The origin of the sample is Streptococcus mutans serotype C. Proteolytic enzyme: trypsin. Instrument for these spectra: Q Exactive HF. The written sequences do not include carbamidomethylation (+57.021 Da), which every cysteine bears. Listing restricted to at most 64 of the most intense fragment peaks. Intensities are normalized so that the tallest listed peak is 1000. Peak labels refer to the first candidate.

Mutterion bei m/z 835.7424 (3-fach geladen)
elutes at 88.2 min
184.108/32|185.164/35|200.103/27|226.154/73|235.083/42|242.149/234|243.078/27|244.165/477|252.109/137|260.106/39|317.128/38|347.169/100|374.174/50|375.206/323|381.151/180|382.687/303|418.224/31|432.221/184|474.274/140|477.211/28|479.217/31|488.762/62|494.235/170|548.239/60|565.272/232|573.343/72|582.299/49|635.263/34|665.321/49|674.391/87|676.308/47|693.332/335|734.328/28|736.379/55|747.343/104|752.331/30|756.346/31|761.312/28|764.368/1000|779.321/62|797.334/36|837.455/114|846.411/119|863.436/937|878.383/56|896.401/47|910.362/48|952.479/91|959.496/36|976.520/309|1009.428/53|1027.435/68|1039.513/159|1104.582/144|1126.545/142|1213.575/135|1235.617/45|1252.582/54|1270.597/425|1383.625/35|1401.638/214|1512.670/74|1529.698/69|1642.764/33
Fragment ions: y2 +PK at 244.165, y3 +M at 375.206, y4 +V at 474.274, y5 +V at 573.343, y6 +T at 674.391, y7 +Y at 837.455, y8 +D at 952.479, y9 +S at 1039.513, y10 +S at 1126.545, y11 +S at 1213.575, y12 +G at 1270.597, y13 +M at 1401.638, y14 +Q at 1529.698, b2 +NH at 252.109, b3 +E at 381.151, b4 +L at 494.235, b5 +A at 565.272, b6 +Q at 693.332, b6²⁺ at 347.169, b7 +A at 764.368, b7²⁺ at 382.687, b8 +V at 863.436, b8²⁺ at 432.221, b9 +I at 976.520, b9²⁺ at 488.762, b10 +Q at 1104.582, b11 +M at 1235.617, y2-H2O at 226.154, y12-H2O at 1252.582, y13-H2O at 1383.625, y14-NH3 at 1512.670, y14-H2O²⁺ at 756.346, b2-NH3 at 235.083, b4-NH3 at 477.211, b6-NH3 at 676.308, b7-NH3 at 747.343, b7-NH3²⁺ at 374.174, b8-NH3 at 846.411, b9-NH3 at 959.496, AQ internal at 200.103, IQ internal at 242.149, QM internal at 260.106, QMG internal at 317.128
Peptide: NHELAQAVIQMGSSSDYTVVMPK
Probability correct: 0.99
Mods: none
Mass error: +0.6 ppm
Bond coverage: 20 of 22
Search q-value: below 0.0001
Taxon: Streptococcus mutans
Order taken from the database: N1-H2, P22-K23